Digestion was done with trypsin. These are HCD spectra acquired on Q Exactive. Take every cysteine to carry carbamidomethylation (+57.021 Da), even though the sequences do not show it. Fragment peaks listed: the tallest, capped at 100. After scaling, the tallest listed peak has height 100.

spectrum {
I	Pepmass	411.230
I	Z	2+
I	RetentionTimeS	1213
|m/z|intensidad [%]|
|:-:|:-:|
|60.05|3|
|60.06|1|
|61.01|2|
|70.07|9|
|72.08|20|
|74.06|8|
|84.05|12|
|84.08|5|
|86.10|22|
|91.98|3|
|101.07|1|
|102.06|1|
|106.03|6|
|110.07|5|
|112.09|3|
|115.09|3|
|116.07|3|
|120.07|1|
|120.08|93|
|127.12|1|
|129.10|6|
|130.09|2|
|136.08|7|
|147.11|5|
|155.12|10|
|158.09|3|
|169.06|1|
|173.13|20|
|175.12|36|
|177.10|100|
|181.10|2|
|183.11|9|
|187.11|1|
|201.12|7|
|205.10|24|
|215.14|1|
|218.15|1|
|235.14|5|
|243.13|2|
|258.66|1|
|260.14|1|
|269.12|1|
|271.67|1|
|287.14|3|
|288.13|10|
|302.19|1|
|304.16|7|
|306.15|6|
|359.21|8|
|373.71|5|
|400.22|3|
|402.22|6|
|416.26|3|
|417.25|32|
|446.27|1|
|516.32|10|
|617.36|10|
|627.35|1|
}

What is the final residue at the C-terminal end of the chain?
The residue is arginine (R).

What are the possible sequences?
GFTVLQ[Deamidated]R
Match probability: 0.98

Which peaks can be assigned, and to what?
72.08: immonium V
74.06: immonium T
86.10: immonium L/I
112.09: immonium R-NH3
120.08: immonium F
158.09: y1-NH3
173.13: int(TV-CO)
175.12: y1
177.10: a2
183.11: int(TV-H2O)
201.12: int(TV)
205.10: b2
215.14: int(LQ[Deamidated]-CO)
243.13: int(LQ[Deamidated])
258.66: y4 2+
287.14: y2-NH3
288.13: b3-H2O
304.16: y2
306.15: b3
373.71: y6-H2O 2+
400.22: y3-NH3
402.22: precursor-H2O 2+
417.25: y3
516.32: y4
617.36: y5

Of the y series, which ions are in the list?
y1, y2, y3, y4 and y5.

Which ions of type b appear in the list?
b2 and b3.

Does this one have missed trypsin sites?
No.